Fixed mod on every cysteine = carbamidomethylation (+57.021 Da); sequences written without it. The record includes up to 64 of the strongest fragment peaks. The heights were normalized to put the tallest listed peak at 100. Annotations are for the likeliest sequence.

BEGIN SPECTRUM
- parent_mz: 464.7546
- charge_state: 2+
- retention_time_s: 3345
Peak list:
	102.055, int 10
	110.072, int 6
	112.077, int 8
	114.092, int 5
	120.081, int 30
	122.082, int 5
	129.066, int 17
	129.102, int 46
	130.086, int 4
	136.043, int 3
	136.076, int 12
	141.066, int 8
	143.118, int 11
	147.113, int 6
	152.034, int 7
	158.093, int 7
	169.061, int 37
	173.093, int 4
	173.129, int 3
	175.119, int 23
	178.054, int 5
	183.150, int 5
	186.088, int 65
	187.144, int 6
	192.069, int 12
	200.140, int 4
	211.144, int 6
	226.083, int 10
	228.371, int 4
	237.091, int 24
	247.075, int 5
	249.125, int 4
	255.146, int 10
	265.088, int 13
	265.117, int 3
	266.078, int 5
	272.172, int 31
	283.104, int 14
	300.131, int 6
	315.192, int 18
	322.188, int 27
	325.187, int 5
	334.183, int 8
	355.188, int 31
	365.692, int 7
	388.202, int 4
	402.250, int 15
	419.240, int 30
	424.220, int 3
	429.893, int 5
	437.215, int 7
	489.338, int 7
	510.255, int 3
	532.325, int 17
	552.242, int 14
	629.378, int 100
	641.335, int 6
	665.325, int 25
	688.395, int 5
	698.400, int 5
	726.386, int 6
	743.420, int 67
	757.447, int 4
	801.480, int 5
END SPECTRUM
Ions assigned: 120.081 = immonium F, 158.093 = a2, 169.061 = b2-NH3, 175.119 = y1, 183.150 = internal-PL-CO, 186.088 = b2, 211.144 = internal-PL, 255.146 = y2-NH3, 272.172 = y2, 283.104 = b3-NH3, 300.131 = b3, 315.192 = y5 2+, 325.187 = internal-NPL, 419.240 = y3, 532.325 = y4, 629.378 = y5, 743.420 = y6
Top candidate: GQNPLFPR
Confidence: 0.99
Also possible: none found
PTMs: none
Formula: C42H65N13O11
Calculated mass: 927.4926 Da
Precursor mass error: +2.1 ppm
Matched intensity: 52%
Bonds covered: 6 of 7
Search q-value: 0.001
Residues the ladder does not order: G1-Q2

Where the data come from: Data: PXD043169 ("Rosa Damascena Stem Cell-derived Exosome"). The sample was obtained from Rosa x damascena. Recorded for this sample: material: stem cell-derived exosome; extract: SDS-PAGE in-gel tryptic digest. Proteins were cut into peptides with trypsin. Analysis was carried out on Q Exactive.